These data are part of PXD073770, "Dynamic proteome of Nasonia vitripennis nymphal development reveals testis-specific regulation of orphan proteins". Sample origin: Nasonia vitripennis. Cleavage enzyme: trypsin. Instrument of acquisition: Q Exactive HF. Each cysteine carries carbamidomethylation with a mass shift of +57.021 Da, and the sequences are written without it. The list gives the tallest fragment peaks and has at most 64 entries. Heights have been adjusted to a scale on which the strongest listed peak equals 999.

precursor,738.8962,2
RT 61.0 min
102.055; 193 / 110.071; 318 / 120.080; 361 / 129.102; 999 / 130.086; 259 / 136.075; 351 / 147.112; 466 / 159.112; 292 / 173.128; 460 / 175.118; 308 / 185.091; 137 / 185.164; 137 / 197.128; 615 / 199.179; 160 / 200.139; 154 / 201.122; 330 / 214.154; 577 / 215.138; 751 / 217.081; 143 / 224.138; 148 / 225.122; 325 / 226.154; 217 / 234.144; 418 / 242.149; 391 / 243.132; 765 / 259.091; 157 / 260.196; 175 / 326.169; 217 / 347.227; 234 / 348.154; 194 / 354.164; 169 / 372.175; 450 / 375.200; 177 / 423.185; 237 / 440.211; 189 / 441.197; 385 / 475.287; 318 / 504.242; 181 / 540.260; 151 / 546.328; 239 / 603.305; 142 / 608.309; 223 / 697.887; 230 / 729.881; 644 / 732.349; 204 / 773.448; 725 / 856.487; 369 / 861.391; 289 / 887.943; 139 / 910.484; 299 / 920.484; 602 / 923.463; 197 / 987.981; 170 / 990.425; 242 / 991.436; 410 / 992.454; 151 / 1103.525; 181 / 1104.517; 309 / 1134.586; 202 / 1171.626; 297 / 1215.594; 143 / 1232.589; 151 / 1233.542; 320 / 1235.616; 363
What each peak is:
- y1-H2O, 129.102
- y9, 773.448
- precursor-H2O 2+, 729.881
- y10, 920.484
- a2, 214.154
- y1, 147.112
- y2, 234.144
- b2, 242.149
- b4-NH3, 441.197
- y10-CH4SO, 856.487
- y13, 1235.616
- b2-NH3, 225.122
- y5, 475.287
- y13-CH4SO, 1171.626
- y1-NH3, 130.086
- y6, 546.328
- y3, 347.227
- b3-NH3, 326.169
- y12, 1134.586
- b4-H2O, 440.211
- b5-NH3, 540.260
- b2-H2O, 224.138
Putative peptide: QLTDVM(ox)GGLAGALSK (prob. 90%)
Modified residues: oxidation on M6 | Calculated monoisotopic mass: 1475.7654 Da | Precursor error: +8.4 ppm | Share of listed intensity explained: 43% | Cleavages seen: 9 of 14 | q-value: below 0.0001 | Order not fixed by the main ion series: Q1-L2, D4-V5, G7-L9, G11-A12
Another precursor seems to contribute: IEELEEEVEAER (2+, m/z 737.85): y1 175.118, b2 243.132, b3 372.175, y3 375.200, y4 504.242, y5 603.305, y6 732.349, y7 861.391, y9 1103.525